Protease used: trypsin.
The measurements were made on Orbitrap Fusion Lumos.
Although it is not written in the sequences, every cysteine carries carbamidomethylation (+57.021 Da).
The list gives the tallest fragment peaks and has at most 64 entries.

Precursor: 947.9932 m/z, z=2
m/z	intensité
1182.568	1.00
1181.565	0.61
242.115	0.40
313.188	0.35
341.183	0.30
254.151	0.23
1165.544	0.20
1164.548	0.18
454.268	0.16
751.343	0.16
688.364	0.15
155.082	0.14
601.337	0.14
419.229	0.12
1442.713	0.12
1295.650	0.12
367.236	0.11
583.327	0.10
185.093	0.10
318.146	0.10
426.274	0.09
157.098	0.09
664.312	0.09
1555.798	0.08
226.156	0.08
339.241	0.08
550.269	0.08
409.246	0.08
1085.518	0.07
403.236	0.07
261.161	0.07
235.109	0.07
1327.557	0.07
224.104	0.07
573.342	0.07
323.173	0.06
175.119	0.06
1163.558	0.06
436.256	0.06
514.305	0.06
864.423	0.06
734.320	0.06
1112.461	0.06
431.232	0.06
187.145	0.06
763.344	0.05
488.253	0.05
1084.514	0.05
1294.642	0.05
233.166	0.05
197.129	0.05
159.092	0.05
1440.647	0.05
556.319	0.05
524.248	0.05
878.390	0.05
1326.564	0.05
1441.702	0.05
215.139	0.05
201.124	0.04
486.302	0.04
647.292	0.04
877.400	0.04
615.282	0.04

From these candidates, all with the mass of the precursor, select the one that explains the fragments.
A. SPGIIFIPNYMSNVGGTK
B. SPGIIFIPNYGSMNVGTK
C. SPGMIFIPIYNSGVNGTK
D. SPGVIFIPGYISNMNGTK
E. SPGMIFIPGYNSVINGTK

D, namely SPGVIFIPGYISNMNGTK.

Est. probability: 0.99
Explained peaks: int. PG 155.08; a2 157.10; b2 185.09; int. IS 201.12; b3-H2O 224.10; int. IF-CO 233.17; b3 242.12; int. PGV 254.15; int. IF 261.16; a4 313.19; int. PGY 318.15; b4-H2O 323.17; b4 341.18; int. PGVI 367.24; y4 419.23; a5 426.27; int. IPGY 431.23; b5-H2O 436.26; b5 454.27; int. PGVIF 514.31; y5 550.27; a6 573.34; b6-H2O 583.33; b6 601.34; y6 664.31; y7-NH3 734.32; y7 751.34; y8 864.42; y10 1084.51; y11-H2O 1163.56; y11-NH3 1164.55; y11-NH3 isotope 1165.54; y11 1181.57; y12 1294.64